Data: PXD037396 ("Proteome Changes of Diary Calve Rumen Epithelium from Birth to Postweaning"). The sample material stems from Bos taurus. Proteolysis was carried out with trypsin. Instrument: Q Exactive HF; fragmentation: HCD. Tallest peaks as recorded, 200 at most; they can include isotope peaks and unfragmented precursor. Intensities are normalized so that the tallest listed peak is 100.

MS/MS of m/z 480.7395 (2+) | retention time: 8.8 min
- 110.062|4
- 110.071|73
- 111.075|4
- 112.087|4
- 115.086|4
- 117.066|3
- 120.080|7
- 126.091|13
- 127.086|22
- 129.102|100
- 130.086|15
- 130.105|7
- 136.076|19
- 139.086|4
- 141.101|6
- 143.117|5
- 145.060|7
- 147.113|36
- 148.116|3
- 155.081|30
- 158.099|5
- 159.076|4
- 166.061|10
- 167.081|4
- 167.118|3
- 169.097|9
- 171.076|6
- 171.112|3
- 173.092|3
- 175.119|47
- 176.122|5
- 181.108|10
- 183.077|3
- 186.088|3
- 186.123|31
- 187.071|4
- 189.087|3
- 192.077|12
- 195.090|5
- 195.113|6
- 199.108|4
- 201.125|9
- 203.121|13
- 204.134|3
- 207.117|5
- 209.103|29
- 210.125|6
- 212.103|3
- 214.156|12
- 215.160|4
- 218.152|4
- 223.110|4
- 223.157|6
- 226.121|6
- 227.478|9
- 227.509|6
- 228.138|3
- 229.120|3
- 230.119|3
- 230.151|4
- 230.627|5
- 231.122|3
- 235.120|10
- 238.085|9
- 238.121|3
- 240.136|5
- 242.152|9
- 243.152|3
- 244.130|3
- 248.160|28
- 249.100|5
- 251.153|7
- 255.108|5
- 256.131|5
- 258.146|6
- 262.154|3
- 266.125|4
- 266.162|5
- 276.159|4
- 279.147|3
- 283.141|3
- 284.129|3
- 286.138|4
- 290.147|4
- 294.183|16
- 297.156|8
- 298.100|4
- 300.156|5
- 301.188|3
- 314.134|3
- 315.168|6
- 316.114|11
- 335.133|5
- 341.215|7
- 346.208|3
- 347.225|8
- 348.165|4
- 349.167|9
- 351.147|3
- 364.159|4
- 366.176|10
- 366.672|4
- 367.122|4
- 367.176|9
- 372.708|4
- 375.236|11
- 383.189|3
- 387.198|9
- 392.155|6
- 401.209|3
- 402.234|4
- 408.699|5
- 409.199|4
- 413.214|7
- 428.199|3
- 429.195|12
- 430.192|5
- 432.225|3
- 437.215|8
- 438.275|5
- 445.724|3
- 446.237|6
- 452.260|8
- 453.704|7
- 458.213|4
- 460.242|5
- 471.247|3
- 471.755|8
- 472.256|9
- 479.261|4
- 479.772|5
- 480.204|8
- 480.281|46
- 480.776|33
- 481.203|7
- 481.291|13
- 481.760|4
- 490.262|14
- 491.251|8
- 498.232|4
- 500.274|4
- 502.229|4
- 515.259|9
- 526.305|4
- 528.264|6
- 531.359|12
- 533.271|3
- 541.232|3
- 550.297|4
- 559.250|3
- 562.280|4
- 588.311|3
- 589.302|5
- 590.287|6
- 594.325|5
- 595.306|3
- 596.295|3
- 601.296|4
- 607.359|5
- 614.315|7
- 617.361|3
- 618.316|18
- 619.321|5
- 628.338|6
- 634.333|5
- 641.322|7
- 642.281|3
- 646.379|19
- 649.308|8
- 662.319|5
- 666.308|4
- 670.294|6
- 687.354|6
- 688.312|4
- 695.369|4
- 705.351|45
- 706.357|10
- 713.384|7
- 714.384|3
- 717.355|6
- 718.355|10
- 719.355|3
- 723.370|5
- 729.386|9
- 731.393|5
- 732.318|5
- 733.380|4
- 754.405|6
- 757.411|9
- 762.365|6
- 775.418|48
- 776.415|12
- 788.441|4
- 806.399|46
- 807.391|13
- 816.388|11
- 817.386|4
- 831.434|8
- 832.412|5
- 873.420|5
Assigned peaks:
| m/z | ion |
|---|---|
| 175.119 | y1 +R |
| 375.236 | y3 +SI |
| 490.262 | y4 +D |
| 618.316 | y5 +Q |
| 705.351 | y6 +S |
| 806.399 | y7 +T |
| 155.081 | b2 +GP |
| 256.131 | b3 +T |
| 472.256 | y4-H2O |
| 601.296 | y5-NH3 |
| 238.121 | b3-H2O |
| 127.086 | a2 |
| 286.138 | PTS internal |
| 112.087 | Imm-R-NH3 |
| 176.122 | y1 isotope |
| 619.321 | y5 isotope |
| 706.357 | y6 isotope |
Best candidate: GPTSQDSIR, probability 0.99
Elemental formula: C38H65N13O16
Error: -2.9 ppm
Share of listed intensity explained: 16%
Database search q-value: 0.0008
Protein: UBX domain-containing protein 6 (UBXN6, Q2KIJ6)
Observed mass: 959.464 Da
Looks chimeric with: GKEDALVTK/2 at m/z 480.77, with y1 147.113, b2 186.123, y2 248.160, b3 315.168, b4 430.192, b6 614.315, y6 646.379, b7 713.384, y7 775.418